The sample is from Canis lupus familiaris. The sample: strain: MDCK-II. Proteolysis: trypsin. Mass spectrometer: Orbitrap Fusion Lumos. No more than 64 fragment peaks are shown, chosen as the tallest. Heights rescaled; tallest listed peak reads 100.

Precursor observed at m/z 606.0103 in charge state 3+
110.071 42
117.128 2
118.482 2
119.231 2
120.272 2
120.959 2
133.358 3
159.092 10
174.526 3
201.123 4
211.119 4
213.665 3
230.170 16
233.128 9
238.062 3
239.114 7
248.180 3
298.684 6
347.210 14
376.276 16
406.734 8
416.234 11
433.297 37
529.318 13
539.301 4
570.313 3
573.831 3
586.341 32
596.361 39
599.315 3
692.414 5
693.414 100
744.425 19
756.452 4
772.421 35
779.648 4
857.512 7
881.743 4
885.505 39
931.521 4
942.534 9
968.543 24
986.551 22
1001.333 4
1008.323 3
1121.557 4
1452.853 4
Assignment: [TMT6plex]-GELGWLTHPYGK[TMT6plex]
Confidence in the match: secure
PTMs: a TMT 6/10/11-plex tag on the N-terminus and a TMT 6/10/11-plex tag on K12 | Elemental formula: C80[13C]8H132N18[15N]2O21 | Calculated monoisotopic mass: 1815.0085 Da | Precursor error: +0.3 ppm | Matched intensity: 83% | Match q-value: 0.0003 | Neutral mass: 1815.009 Da
Peak labels:
y4	693.414
immonium H	110.071
y3	596.361
b6	885.505
y2	433.297
b5	772.421
b4	586.341
b7-H2O	968.543
b7	986.551
a5	744.425
y1	376.276
intact tag	230.170
y4^2	347.210
b3	529.318
b2	416.234
immonium W	159.092
a6	857.512
internal TH	239.114
y3^2	298.684
y6	931.521
internal TH-CO	211.119